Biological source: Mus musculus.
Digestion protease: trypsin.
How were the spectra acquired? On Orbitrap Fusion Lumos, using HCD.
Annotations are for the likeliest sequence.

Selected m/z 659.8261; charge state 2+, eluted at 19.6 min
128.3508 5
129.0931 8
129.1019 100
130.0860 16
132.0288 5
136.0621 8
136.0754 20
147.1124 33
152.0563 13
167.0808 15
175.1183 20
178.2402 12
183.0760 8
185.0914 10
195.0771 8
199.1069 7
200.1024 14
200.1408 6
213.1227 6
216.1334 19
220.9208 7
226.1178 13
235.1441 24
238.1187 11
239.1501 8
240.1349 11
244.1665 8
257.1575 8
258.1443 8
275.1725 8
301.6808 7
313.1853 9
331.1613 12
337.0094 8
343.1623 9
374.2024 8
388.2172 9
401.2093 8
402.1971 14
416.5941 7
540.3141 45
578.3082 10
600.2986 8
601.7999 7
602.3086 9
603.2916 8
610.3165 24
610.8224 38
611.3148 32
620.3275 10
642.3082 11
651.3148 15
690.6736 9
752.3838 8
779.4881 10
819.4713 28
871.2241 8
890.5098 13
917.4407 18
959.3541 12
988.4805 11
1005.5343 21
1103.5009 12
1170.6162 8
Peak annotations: {"y1 +K": 147.1124, "y2 +Q": 275.1725, "y5 +PPA": 540.3141, "y8 +PIS[+79.9663]": 917.4407, "y9 +A": 988.4805, "y10 +D": 1103.5009, "b2 +SK": 216.1334, "b3 +D": 331.1613, "b4 +A": 402.1971, "y1-H2O": 129.1019, "y1-NH3": 130.0860, "y2-NH3": 258.1443, "y8-H3PO4": 819.4713, "y9-H3PO4": 890.5098, "y10-H3PO4": 1005.5343, "b2-NH3": 199.1069, "a4": 374.2024, "precursor-NH3^2": 651.3148}
Best hit: SKDAPIS[+79.9663]PPAQK
Est. probability: 0.99
Chemical formula: C54H92N15O21P
Precursor mass error: +3.5 ppm
Intensity explained: 43%
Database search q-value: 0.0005
Organism: Mus musculus
Residues the ladder does not order: S1-K2, P5-S7, P8-A10